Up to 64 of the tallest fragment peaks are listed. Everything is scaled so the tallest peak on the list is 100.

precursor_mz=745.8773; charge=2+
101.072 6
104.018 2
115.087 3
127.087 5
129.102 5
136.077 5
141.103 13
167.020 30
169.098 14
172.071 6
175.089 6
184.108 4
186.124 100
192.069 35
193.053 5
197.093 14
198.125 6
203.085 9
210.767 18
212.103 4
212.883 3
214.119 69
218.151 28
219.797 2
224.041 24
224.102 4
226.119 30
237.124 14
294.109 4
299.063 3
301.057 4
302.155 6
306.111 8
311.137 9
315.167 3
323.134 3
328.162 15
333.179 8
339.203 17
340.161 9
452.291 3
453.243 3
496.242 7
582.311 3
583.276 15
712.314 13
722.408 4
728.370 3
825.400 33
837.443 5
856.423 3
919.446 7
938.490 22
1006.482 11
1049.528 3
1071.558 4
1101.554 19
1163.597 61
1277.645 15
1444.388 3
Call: unassigned
Precursor neutral mass: 1489.740 Da

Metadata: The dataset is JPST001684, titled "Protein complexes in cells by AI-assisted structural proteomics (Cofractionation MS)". The sample analysed here came from Bacillus subtilis subsp. subtilis str. 168. Sample conditions: strain: 168. Proteins were digested with trypsin. Instrument: Q Exactive.